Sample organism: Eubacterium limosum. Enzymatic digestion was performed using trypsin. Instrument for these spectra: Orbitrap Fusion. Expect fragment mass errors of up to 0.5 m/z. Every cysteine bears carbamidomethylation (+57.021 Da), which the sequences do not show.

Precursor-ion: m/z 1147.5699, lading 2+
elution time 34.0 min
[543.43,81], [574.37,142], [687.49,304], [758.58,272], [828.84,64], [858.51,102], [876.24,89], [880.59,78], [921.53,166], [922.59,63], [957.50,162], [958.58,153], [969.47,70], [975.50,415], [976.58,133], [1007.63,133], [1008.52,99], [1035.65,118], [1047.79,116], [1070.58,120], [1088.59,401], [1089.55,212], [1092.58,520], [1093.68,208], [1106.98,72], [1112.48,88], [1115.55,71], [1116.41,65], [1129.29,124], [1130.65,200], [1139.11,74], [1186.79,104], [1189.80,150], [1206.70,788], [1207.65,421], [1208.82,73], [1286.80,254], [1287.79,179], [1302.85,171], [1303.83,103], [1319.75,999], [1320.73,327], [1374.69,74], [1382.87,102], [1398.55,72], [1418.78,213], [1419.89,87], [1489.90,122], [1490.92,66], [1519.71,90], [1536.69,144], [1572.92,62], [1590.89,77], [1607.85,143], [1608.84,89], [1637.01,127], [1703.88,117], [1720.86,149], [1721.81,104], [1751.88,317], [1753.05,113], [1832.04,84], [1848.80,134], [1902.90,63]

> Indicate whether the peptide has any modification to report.
Yes. On the peptide: oxidation on M7.

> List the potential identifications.
SLQDVDM[+15.9949]AVINGNYALQADLK, probability 0.99

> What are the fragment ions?
m/z 543.43: b5
m/z 574.37: y5
m/z 687.49: y6
m/z 758.58: y7
m/z 858.51: b8-H2O
m/z 921.53: y8
m/z 922.59: y8 isotope
m/z 957.50: b9-H2O
m/z 975.50: b9
m/z 976.58: b9 isotope
m/z 1035.65: y9
m/z 1047.79: y19²⁺
m/z 1070.58: b10-H2O
m/z 1088.59: b10
m/z 1089.55: b10 isotope
m/z 1092.58: y10
m/z 1093.68: y10 isotope
m/z 1206.70: y11
m/z 1207.65: y11 isotope
m/z 1319.75: y12
m/z 1320.73: y12 isotope
m/z 1418.78: y13
m/z 1419.89: y13 isotope
m/z 1489.90: y14
m/z 1490.92: y14 isotope
m/z 1519.71: b14-NH3
m/z 1536.69: b14
m/z 1590.89: b15-NH3
m/z 1607.85: b15
m/z 1608.84: b15 isotope
m/z 1637.01: y15
m/z 1703.88: b16-NH3
m/z 1720.86: b16
m/z 1721.81: b16 isotope
m/z 1751.88: y16
m/z 1753.05: y16 isotope
m/z 1848.80: b17
m/z 1902.90: b18-NH3

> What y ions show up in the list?
y5, y6, y7, y8, y9, y10, y11, y12, y13, y14, y15, y16 and y19.

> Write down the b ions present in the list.
b5, b9, b10, b14, b15, b16 and b17.